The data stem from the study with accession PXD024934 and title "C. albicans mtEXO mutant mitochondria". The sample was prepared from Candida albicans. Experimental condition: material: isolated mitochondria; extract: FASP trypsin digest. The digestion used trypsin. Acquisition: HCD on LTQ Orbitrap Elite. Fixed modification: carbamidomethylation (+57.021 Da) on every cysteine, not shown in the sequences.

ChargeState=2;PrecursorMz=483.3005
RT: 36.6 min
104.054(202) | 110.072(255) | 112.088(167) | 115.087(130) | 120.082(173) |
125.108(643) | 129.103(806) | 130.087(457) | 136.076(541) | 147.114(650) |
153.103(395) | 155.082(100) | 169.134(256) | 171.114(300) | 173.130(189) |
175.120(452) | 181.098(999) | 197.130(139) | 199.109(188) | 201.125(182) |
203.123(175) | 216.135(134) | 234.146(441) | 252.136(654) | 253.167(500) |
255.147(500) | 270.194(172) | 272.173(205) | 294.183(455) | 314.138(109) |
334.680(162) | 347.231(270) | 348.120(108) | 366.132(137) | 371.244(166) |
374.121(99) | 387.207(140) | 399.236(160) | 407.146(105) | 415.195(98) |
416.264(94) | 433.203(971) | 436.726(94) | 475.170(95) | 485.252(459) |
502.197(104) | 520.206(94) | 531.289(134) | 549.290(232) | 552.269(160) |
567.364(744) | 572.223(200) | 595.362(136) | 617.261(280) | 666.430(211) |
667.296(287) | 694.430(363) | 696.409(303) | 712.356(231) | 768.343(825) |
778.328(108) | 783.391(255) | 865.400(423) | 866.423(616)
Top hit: LREPVVPR, probability 0.99
Monoisotopic mass: 964.5818 Da
Share of listed intensity explained: 21%
Cleavages seen: 5 of 7
Residues the ladder does not order: L1-R2, P4-V5
Matched peaks: {"Imm-R-NH3": 112.088, "y1": 175.120, "b2-NH3": 253.167, "y2-NH3": 255.147, "b2": 270.194, "y2": 272.173, "y3": 371.244, "b3": 399.236, "y5": 567.364, "b5": 595.362, "a6": 666.430, "b6": 694.430, "y6": 696.409}
Likely interfering peptide: VPTDEEFK/2 at m/z 482.74, with y1 147.114, b2 197.130, y2 294.183, y4 552.269, y5 667.296, y6 768.343, y7 865.400